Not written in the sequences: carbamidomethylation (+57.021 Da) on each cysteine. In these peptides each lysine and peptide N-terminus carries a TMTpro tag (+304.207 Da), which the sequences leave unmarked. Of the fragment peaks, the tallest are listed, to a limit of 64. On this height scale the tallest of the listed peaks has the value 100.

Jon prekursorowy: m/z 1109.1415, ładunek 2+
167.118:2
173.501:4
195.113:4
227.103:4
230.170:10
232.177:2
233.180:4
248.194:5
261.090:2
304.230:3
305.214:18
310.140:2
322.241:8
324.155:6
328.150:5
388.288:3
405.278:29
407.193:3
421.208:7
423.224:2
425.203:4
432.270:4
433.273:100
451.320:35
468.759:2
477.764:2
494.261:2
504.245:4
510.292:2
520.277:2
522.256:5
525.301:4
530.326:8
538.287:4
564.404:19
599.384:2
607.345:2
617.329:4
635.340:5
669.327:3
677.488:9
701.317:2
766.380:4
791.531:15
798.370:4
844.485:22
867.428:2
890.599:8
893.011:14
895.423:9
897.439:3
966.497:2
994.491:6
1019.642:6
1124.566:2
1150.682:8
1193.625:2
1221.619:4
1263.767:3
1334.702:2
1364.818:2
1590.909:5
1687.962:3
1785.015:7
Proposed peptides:
1. QPPPETIMEVNLLK - 99%
Mods: only the fixed ones; Chemical formula: C88[13C]14H171N19[15N]4O28S; Share of listed intensity explained: 77%; Bond coverage: 12 of 13; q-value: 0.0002; Organism: Rattus norvegicus; Observed mass: 2216.268 Da; Order not shown by the fragments: P4-E5
Assignments: {"y1": 451.32, "y2": 564.40, "y3": 677.49, "y4": 791.53, "y5": 890.60, "y6": 1019.64, "y7": 1150.68, "y8": 1263.77, "y9": 1364.82, "y11": 1590.91, "y12": 1687.96, "y12++": 844.49, "y13": 1785.02, "y13++": 893.01, "b1": 433.27, "b2": 530.33, "a1": 405.28, "a3": 599.38, "internal PP-CO": 167.12, "internal PP": 195.11, "internal PE": 227.10, "internal ME": 261.09, "internal PET-H2O": 310.14, "internal PPE": 324.16, "internal PET": 328.15, "internal PPPE": 421.21, "internal PPET": 425.20, "internal PPPET": 522.26, "internal PPETI": 538.29, "internal PPPETI": 635.34, "internal PPETIM": 669.33, "internal PETIME": 701.32, "whole tag": 305.21}

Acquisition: Sample origin: Rattus norvegicus. Sample conditions: material: whole brain. Enzyme: trypsin. Fragmentation: HCD; instrument: Orbitrap Fusion.